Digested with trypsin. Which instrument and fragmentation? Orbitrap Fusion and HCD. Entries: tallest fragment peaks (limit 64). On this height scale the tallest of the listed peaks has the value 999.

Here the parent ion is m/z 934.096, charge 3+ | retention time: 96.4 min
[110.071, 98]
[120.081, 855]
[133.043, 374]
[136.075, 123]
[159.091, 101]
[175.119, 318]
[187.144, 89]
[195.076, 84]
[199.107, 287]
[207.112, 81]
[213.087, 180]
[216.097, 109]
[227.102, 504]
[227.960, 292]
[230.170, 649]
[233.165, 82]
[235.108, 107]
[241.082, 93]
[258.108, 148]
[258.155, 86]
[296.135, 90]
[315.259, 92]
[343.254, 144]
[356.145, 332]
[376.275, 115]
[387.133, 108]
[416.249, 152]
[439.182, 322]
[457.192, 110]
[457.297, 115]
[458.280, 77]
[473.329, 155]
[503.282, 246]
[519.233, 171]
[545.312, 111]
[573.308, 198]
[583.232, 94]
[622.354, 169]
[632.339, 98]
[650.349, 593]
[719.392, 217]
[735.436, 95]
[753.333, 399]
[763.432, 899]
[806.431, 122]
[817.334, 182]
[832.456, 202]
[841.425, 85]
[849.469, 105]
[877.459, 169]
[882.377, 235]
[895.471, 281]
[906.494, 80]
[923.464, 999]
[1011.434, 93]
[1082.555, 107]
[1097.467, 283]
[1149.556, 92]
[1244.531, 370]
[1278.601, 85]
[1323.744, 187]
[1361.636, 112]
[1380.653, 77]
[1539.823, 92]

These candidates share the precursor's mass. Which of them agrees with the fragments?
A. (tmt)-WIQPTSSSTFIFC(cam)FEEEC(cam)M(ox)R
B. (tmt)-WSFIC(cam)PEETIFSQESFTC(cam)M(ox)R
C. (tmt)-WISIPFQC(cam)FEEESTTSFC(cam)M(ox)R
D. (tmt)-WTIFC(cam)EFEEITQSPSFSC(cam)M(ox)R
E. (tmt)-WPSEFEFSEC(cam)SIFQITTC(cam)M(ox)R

B, which is (tmt)-WSFIC(cam)PEETIFSQESFTC(cam)M(ox)R.

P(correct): 99%
Annotated peaks: 120.08 imm F | 133.04 imm C(cam) | 159.09 imm W | 175.12 y1 | 199.11 int PE-CO | 207.11 int SF-CO | 216.10 int SQ | 227.10 int PE | 230.17 whole tag | 235.11 int SF | 258.11 int QE | 258.16 y2-CH4SO | 356.15 int PEE | 387.13 int C(cam)PE | 416.25 b1 | 457.19 int PEET | 503.28 b2 | 519.23 y4-CH4SO | 583.23 y4 | 622.35 a3 | 632.34 b3-H2O | 650.35 b3 | 735.44 a4 | 753.33 y6-CH4SO | 763.43 b4 | 817.33 y6 | 882.38 y7-CH4SO | 895.47 a5 | 923.46 b5 | 1097.47 y9-CH4SO | 1149.56 b7 | 1244.53 y10-CH4SO | 1278.60 b8 | 1361.64 b9-H2O